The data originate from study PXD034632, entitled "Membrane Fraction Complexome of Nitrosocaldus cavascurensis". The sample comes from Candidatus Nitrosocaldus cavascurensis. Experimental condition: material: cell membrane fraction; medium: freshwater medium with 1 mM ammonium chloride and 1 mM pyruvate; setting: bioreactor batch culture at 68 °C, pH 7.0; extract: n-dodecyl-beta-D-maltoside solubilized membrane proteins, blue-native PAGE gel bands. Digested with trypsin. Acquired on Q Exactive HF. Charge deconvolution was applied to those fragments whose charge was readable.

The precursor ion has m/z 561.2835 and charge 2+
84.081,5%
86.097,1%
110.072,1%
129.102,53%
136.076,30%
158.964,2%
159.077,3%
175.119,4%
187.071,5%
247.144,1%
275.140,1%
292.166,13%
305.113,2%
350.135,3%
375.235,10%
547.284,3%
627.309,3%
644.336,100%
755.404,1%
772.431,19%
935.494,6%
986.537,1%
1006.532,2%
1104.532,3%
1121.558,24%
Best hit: DAYKPGDSIR [99%]
Theoretical neutral mass: 1120.5513 Da; Precursor error: +1.0 ppm; Intensity explained: 78%; Bond coverage: 7 of 9; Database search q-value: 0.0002; Source protein: Putative Surface associated S-layer protein (NCAV_0187, A0A2K5AP30); Location: 1010-1019; Neutral mass: 1120.552 Da
Explained peaks: y6 at 644.34, immonium Y at 136.08, precursor at 1121.56, y7 at 772.43, int(YK) at 292.17, y3 at 375.24, y8 at 935.49, immonium K-NH3 at 84.08, b2 at 187.07, y1 at 175.12, a2 at 159.08, y5 at 547.28, b3 at 350.14, y6-NH3 at 627.31, y9 at 1006.53, y7-NH3 at 755.40, immonium L/I at 86.10